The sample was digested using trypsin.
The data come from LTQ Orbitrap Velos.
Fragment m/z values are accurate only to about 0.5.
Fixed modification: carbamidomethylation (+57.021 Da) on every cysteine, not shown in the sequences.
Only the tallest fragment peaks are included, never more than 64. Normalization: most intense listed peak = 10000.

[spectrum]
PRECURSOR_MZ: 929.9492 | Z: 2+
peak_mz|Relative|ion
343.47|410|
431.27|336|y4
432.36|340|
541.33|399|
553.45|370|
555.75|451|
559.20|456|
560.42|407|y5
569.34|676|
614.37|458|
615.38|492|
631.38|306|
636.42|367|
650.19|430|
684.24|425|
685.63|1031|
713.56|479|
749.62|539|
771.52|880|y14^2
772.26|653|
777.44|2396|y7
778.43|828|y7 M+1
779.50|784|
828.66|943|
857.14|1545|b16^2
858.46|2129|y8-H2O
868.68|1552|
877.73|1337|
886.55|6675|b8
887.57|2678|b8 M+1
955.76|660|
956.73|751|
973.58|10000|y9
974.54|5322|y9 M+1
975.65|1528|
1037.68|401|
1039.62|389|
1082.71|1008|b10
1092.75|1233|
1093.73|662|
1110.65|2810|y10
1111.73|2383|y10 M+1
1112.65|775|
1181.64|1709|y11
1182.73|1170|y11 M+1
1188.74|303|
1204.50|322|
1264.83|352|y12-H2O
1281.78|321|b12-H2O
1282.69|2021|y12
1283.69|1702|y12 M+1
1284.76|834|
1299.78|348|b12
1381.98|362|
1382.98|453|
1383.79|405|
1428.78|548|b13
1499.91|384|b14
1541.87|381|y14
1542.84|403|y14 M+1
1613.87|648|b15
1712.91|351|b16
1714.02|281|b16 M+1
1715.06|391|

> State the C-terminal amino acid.
Lysine, symbol K.

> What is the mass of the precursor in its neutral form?
1857.884 Da, the result of (m/z minus 1.00728) times 2.

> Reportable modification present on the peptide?
No, none to report.

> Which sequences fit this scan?
GFICVTAHPVGCEANVK
ID confidence: 99%
Close rivals: none

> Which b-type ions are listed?
b8, b10, b12, b13, b14, b15 and b16.

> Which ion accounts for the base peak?
At m/z 973.58: y9, corresponding to the last 9 residues (PVGCEANVK), charge 1+.

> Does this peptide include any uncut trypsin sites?
Count: 0.